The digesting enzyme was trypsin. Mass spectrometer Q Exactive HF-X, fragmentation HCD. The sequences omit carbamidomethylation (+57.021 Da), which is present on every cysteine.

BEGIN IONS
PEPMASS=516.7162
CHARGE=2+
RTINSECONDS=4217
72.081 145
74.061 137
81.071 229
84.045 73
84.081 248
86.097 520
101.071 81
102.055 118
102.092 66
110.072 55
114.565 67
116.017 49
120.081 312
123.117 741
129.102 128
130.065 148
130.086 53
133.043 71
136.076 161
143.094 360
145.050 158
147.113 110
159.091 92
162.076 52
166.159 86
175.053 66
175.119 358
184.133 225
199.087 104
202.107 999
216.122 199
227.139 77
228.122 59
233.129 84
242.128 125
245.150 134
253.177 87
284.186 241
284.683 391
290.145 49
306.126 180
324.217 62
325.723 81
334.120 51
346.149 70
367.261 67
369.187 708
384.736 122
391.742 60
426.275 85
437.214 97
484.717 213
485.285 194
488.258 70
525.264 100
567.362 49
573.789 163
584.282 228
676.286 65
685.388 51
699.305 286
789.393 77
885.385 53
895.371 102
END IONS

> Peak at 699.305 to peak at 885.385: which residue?
Gap: 186.080 | Match: tryptophan (W) | Residue mass: 186.079

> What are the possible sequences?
{"M(+15.99)WDFFDR": "99%"}

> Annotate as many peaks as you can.
120.081 -> F immonium; 159.091 -> W immonium; 175.119 -> y1; 290.145 -> y2; 306.126 -> a2; 334.120 -> b2; 437.214 -> y3; 484.717 -> p-CH4SO^2; 584.282 -> y4; 699.305 -> y5; 885.385 -> y6

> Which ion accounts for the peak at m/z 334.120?
The peak at m/z 334.120 comes from b2, that is, the first 2 residues (MW), charge 1+.

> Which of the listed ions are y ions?
y1, y2, y3, y4, y5 and y6.

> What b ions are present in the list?
b2.

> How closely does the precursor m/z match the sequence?
With a calculated m/z of 516.7158, the error comes to +0.7 ppm.